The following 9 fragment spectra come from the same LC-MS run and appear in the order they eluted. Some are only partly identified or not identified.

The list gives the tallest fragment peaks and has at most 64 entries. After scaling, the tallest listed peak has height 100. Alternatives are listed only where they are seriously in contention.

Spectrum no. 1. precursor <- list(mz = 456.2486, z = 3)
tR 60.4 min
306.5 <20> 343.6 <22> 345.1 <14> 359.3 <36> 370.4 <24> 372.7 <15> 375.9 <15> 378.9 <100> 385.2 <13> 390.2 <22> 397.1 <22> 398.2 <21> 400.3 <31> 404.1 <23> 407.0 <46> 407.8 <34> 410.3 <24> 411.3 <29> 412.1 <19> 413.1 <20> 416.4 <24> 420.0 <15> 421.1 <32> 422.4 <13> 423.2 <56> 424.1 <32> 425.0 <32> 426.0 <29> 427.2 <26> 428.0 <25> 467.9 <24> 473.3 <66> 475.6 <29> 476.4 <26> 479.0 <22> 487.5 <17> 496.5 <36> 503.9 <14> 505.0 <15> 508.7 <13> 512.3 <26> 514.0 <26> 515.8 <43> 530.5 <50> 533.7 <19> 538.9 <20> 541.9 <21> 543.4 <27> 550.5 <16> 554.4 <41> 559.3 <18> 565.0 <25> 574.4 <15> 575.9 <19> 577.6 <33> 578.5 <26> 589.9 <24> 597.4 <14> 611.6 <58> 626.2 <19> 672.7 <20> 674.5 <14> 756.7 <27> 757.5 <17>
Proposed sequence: RIGNLGPWNPSR
Estimated confidence: 0.75
Other candidates: anything else (0.25)
Fragment ions:
b6++: 306.5
y3+: 359.3
y6++: 378.9
y4+: 473.3
b9++: 505.0
b5+: 554.4
b6+: 611.6

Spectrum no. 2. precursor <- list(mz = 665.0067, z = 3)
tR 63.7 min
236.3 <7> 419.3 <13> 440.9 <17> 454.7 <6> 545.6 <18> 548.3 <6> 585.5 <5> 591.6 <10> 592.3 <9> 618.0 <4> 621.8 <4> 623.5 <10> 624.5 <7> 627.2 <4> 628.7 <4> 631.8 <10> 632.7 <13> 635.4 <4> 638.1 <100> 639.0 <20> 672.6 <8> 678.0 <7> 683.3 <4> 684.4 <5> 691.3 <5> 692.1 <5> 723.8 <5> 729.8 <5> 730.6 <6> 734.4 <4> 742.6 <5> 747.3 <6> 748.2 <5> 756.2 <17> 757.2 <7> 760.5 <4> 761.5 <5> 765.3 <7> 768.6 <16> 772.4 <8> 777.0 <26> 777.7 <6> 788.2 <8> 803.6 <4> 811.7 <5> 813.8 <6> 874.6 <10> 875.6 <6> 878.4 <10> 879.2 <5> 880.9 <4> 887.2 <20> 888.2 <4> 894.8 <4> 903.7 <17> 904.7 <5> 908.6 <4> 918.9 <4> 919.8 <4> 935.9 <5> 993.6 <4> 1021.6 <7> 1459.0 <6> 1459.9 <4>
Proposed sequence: no confident match

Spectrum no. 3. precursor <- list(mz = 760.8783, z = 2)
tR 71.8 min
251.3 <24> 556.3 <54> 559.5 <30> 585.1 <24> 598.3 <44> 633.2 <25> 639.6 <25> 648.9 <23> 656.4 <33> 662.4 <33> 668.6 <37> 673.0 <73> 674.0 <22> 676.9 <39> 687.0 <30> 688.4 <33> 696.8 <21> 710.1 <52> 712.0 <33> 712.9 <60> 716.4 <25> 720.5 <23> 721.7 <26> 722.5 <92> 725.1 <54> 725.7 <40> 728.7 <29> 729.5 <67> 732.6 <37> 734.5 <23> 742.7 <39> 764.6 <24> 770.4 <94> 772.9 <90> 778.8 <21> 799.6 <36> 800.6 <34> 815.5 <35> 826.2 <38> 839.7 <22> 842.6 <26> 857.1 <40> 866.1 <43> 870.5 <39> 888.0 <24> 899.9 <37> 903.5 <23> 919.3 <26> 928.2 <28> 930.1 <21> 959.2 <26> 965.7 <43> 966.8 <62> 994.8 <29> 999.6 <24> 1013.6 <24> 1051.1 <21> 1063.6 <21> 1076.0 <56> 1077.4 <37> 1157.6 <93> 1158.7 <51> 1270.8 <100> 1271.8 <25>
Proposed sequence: HLLSAEAQDYFAR
Estimated confidence: 0.99
Fragment ions:
b2+: 251.3
y4+: 556.3
b7+: 722.5
y6+: 799.6
y7+: 870.5
b9+: 965.7
y8+: 999.6
y10+: 1157.6
y10+ 13C: 1158.7
y11+: 1270.8
y11+ 13C: 1271.8

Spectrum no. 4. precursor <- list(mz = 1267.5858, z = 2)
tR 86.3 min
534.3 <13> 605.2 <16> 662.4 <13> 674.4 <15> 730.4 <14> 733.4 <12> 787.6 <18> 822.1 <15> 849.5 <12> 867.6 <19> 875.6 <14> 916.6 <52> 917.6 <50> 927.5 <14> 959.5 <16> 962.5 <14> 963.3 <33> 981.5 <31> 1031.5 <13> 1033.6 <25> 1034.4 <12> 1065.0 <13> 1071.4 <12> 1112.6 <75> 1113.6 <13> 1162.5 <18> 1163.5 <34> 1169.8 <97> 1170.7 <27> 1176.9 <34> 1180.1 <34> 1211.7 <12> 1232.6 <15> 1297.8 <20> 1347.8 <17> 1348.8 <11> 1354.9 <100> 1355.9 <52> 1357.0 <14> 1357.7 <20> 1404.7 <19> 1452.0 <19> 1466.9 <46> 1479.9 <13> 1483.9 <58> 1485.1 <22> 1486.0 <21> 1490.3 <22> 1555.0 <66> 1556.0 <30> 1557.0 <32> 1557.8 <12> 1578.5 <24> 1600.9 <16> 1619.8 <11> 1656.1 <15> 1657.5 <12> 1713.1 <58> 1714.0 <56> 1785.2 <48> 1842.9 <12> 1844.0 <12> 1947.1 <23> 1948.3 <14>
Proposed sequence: SDDAQAYAGTAEGQGPVEIDAELAR
Estimated confidence: 0.99
Fragment ions:
y6+: 674.4
b7-H2O+: 733.4
y7+: 787.6
y8+: 916.6
b10-H2O+: 962.5
b11-H2O+: 1033.6
y10+: 1112.6
y10+ 13C: 1113.6
b12-NH3+: 1163.5
y11+: 1169.8
y11+ 13C: 1170.7
y12+: 1297.8
b14-H2O+: 1347.8
b14-H2O+ 13C: 1348.8
y13+: 1354.9
y13+ 13C: 1355.9
b15-H2O+: 1404.7
y14+: 1483.9
y14+ 13C: 1485.1
y15+: 1555.0
y15+ 13C: 1556.0
y17+: 1713.1
y17+ 13C: 1714.0
b19-H2O+: 1842.9
b19-H2O+ 13C: 1844.0
y19+: 1947.1
y19+ 13C: 1948.3

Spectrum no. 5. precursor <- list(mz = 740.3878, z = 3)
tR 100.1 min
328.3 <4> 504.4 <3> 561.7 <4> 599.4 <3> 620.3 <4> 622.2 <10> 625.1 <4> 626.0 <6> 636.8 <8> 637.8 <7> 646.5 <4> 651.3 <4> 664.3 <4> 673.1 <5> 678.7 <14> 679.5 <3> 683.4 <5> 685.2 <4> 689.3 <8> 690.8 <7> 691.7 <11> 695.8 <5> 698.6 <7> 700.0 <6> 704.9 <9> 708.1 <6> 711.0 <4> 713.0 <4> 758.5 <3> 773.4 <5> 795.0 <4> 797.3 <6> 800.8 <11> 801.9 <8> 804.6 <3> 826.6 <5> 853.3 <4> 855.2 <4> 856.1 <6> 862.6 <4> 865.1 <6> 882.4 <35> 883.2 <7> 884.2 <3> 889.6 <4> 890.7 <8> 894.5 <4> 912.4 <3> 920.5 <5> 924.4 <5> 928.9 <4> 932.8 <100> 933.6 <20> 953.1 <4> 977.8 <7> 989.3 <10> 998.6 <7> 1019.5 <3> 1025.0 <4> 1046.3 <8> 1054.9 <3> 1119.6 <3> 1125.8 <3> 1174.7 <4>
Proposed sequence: AGGGITYEDIGGLTNEIQRVR
Estimated confidence: 0.90
Fragment ions:
b7+: 620.3
y11++ or y16+++: 622.2
y12++ or y18+++: 678.7
y14++: 800.8
y15++: 882.4
y16++: 932.8
y17++: 989.3

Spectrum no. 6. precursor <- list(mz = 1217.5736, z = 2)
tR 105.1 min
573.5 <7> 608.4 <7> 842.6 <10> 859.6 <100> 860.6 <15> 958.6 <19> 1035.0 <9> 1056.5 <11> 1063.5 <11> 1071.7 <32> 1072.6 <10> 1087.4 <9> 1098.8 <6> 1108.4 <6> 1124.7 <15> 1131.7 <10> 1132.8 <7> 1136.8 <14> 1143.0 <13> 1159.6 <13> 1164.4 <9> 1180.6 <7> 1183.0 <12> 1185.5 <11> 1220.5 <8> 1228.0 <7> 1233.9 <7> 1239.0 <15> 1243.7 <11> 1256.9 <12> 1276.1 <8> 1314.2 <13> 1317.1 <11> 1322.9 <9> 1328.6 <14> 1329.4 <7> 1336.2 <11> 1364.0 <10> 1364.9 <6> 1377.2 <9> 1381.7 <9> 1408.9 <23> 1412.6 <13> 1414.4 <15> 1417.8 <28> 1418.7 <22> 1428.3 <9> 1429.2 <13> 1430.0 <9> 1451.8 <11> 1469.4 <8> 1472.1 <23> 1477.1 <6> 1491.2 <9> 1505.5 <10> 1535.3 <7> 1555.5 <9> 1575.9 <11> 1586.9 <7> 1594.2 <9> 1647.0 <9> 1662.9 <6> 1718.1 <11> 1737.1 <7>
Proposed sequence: TTQIAAMMDDEGVLVGNDNNLGR
Estimated confidence: 0.90
Fragment ions:
y5+: 573.5
y8-NH3+: 842.6
y8+: 859.6
y8+ 13C: 860.6
y9+: 958.6
y10+: 1071.7
y10+ 13C: 1072.6
y12+: 1228.0
b15+: 1575.9
y15+: 1586.9

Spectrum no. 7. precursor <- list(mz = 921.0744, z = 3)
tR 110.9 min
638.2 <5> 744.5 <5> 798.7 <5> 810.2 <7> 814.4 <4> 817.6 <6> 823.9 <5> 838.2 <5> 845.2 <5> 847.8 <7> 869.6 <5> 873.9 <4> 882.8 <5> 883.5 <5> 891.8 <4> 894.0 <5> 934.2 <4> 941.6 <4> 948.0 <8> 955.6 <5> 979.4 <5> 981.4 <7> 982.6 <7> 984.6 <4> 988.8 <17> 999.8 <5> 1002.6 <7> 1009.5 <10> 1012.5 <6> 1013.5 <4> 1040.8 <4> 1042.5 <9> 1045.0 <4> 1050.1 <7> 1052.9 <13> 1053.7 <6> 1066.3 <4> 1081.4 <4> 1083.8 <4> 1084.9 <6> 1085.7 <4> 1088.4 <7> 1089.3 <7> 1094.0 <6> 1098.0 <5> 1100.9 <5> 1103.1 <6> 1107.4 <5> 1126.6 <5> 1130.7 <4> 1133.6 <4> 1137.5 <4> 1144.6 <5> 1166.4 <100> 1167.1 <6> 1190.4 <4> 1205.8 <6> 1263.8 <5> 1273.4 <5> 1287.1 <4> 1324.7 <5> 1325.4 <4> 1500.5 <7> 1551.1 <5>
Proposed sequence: IGEMPEEPLAERYFDDSYEWER
Estimated confidence: 0.90
Fragment ions:
y15++: 988.8
y16++: 1052.9
y18++: 1166.4

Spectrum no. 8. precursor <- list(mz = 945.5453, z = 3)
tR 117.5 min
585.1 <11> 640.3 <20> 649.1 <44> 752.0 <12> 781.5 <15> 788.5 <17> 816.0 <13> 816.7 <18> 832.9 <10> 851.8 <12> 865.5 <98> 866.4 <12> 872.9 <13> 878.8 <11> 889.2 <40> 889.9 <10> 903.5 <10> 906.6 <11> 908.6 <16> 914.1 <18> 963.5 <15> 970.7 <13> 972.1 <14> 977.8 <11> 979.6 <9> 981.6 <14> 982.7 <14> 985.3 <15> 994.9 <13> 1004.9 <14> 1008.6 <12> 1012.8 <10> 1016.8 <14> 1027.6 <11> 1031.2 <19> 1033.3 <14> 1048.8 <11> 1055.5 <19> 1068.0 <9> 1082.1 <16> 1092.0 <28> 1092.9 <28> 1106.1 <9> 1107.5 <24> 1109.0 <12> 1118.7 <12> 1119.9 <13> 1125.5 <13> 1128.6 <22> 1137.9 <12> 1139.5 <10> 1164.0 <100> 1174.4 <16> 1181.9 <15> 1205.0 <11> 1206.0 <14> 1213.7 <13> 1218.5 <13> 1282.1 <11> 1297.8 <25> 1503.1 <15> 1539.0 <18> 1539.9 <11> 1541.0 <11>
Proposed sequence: AVAPAVAAGNAVVLKPSTNSPITGGLLFAK
Estimated confidence: 0.90
Fragment ions:
y15++: 752.0
y8-H2O+: 788.5
y16++: 816.0
y27+++: 865.5
y28+++: 889.2
y10+: 1016.8
y22++: 1092.9
y23++: 1128.6
y24++: 1164.0

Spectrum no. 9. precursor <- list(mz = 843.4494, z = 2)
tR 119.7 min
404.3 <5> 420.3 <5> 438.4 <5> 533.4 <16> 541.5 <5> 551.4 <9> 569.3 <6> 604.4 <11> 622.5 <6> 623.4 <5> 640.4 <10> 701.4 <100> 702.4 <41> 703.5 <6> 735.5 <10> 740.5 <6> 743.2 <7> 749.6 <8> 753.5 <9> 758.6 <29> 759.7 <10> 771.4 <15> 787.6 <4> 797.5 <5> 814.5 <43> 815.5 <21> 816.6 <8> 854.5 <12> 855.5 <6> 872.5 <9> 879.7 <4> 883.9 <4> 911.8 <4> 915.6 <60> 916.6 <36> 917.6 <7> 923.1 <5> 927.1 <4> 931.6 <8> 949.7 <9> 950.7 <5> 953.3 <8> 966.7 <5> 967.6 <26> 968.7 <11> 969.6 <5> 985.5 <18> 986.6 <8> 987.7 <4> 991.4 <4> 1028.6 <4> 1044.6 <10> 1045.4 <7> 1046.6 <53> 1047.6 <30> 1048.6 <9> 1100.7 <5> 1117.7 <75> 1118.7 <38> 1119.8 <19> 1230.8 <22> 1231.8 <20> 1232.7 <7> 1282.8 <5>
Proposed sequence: LGPSTLAMTLPAEWAK
Estimated confidence: 0.99
Fragment ions:
y3+: 404.3
b5-H2O+: 438.4
y4+: 533.4
a6+: 541.5
b6-H2O+: 551.4
b6+: 569.3
y5+: 604.4
b7-H2O+: 622.5
b7+: 640.4
y6+: 701.4
y6+ 13C: 702.4
y14-H2O++: 749.6
b8-H2O+: 753.5
y14++: 758.6
b8+: 771.4
y7-NH3+: 797.5
y7+: 814.5
y7+ 13C: 815.5
b9-H2O+: 854.5
b9-H2O+ 13C: 855.5
b9+: 872.5
y8+: 915.6
y8+ 13C: 916.6
b10-H2O+: 967.6
b10-H2O+ 13C: 968.7
b10+: 985.5
b10+ 13C: 986.6
y9-H2O+: 1028.6
y9+: 1046.6
y9+ 13C: 1047.6
y10-NH3+: 1100.7
y10+: 1117.7
y10+ 13C: 1118.7
y11+: 1230.8
y11+ 13C: 1231.8
b13+: 1282.8

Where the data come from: Sampled organism(s): Haloferax volcanii. Nickel-chelating Sepharose affinity eluates dialyzed, trypsin digested, C18 desalted; nanoLC on 50 cm C18 column, Orbitrap Velos Pro, data-dependent CID or HCD MS/MS; Proteome Discoverer SEQUEST search. Sample details: material: cytoplasmic extract, nickel affinity eluate; extract: His6-tag co-affinity isolation, tryptic digest. Enzyme: trypsin. The peptide ions were fragmented by CID; the mass spectrometer was LTQ Orbitrap Velos. Expect fragment mass errors of up to 0.5 m/z.